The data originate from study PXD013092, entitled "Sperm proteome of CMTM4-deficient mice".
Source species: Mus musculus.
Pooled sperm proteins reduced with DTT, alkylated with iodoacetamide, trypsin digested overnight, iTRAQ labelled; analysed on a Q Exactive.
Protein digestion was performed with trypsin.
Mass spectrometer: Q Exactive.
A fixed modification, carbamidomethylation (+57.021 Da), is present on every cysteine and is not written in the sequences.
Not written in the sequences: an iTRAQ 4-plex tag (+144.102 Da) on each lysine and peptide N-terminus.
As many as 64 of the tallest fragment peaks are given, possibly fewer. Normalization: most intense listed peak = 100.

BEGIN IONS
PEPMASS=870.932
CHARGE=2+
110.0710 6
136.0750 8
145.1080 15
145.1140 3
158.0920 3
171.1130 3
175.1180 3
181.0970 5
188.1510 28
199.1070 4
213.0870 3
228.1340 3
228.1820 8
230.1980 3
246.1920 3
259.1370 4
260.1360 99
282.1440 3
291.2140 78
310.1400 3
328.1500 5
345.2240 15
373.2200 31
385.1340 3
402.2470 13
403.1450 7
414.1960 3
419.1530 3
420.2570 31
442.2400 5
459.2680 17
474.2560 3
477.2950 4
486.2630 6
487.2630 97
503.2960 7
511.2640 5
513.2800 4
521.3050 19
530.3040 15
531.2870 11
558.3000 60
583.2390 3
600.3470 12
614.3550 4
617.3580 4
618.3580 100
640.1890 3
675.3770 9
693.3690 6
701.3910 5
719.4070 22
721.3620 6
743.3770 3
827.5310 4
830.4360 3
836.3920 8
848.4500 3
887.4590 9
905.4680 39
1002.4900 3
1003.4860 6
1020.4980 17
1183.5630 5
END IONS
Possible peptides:
#1 DINAYN(+0.98)GETPTEK [0.99]
PTMs: deamidation on N6
Chemical formula: C69[13C]6H117N17[15N]2O28
Monoisotopic mass: 1739.8457 Da
Bonds covered: 12 of 12
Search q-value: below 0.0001
Source protein: Peroxiredoxin-6 (Prdx6, O08709)
Location: 85-97
Protein's organism: Mus musculus
Marked peaks: 291.21 (y1), 420.26 (y2), 521.31 (y3), 618.36 (y4), 719.41 (y5), 848.45 (y6), 905.47 (y7), 1020.50 (y8), 1183.56 (y9), 260.14 (b1), 373.22 (b2), 487.26 (b3), 558.30 (b4), 721.36 (b5), 836.39 (b6), 402.25 (y2-18), 503.30 (y3-18), 600.35 (y4-18), 701.39 (y5-18), 830.44 (y6-18), 887.46 (y7-18), 1002.49 (y8-18), 345.22 (a2), 459.27 (a3), 530.30 (a4), 693.37 (a5), 171.11 (int TP-28), 181.10 (int TP-18), 199.11 (int TP), 228.13 (int IN), 310.14 (int ETP-18), 328.15 (int ETP), 403.15 (int N(+0.98)GET), 136.08 (Y immonium), 145.11 (whole tag)